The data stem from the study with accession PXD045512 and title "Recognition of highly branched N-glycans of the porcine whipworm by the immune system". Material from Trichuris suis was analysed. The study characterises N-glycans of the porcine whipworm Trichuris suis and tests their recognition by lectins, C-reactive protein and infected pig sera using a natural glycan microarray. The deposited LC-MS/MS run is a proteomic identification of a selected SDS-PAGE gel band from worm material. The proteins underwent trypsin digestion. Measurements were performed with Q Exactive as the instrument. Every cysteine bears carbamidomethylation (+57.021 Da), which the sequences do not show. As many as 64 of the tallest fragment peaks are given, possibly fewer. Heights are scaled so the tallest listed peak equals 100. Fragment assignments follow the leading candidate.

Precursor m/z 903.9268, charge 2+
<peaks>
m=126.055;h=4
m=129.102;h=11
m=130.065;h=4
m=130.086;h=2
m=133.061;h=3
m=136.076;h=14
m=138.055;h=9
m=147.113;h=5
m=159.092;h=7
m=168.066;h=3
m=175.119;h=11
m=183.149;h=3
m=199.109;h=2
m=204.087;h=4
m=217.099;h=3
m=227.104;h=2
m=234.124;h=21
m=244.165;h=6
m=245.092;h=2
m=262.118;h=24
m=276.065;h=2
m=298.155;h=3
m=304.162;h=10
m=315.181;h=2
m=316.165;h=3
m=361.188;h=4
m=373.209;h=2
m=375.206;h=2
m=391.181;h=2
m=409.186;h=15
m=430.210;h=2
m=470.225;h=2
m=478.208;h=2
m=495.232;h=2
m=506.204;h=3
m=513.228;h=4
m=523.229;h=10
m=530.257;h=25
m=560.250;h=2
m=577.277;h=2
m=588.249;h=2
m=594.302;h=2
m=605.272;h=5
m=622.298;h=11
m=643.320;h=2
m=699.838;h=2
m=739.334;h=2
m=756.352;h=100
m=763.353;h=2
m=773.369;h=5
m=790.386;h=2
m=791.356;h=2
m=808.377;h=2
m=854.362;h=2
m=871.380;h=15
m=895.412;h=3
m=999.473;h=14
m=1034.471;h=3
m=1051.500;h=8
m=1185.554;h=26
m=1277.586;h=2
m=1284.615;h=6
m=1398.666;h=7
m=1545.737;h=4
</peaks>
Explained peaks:
175.119: y1 +R
304.162: y2 +E
530.257: y4 +PE
756.352: y6 +PE
871.380: y7 +D
999.473: y8 +K
1185.554: y9 +W
1284.615: y10 +V
1398.666: y11 +N
699.838: y11++
1545.737: y12 +F
773.369: y12++
262.118: b2 +NF
409.186: b3 +F
523.229: b4 +N
622.298: b5 +V
808.377: b6 +W
1051.500: b8 +KD
1277.586: b10 +PE
513.228: y4-NH3
245.092: b2-NH3
391.181: b3-H2O
506.204: b4-NH3
605.272: b5-NH3
791.356: b6-NH3
1034.471: b8-NH3
234.124: a2
495.232: a4
594.302: a5
895.412: prec-NH3++
199.109: int PE-CO
227.104: int PE
315.181: int WK
361.188: int FNV
430.210: int WKD
470.225: int KDPE
159.092: W immonium
Best match: NFFNVWKDPEPEER
Certainty: confident
Formula: C83H115N21O25
Theoretical neutral mass: 1805.8373 Da
Mass error: +1.0 ppm
Matched intensity: 78%
Measured neutral mass: 1805.839 Da
Stretches of unproven order: N1-F2, P9-E10, P11-E12